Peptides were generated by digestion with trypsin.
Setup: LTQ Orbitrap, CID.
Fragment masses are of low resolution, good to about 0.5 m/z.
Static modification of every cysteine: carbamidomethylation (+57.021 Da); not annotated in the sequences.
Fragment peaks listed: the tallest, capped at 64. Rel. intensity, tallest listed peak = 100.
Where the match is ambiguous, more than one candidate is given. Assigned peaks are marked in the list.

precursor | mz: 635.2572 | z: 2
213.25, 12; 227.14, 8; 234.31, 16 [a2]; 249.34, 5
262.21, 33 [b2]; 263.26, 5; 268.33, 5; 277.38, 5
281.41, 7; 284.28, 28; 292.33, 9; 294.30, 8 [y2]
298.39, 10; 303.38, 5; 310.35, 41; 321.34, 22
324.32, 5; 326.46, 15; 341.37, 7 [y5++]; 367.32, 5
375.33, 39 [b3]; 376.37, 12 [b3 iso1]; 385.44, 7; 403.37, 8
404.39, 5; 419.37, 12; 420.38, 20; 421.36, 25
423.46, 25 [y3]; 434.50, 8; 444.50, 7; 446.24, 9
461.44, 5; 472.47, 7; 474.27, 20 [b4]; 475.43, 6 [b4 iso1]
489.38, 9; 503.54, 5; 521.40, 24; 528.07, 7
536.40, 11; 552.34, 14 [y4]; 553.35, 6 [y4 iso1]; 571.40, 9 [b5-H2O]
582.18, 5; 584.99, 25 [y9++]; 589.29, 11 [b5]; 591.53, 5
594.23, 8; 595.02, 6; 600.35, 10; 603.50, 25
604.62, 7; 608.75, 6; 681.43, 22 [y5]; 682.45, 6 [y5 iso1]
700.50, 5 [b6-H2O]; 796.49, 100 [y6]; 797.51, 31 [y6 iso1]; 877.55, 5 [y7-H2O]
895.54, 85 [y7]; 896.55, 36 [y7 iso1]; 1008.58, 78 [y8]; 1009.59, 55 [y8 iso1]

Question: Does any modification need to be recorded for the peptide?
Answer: Yes, report oxidation on M9.

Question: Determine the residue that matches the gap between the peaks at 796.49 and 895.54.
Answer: The match is valine (V): gap 99.05, residue mass 99.07.

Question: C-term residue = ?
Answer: That is lysine (K).

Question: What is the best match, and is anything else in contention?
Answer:
* TCLVDEEEM[Oxidation]K (99%)

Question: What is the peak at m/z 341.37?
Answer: m/z 341.37: y5++, the last 5 residues (EEEMK), charge 2+.

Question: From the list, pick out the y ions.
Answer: y2, y3, y4, y5, y6, y7, y8 and y9.

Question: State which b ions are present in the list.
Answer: b2, b3, b4 and b5.

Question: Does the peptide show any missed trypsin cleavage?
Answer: No missed cleavages.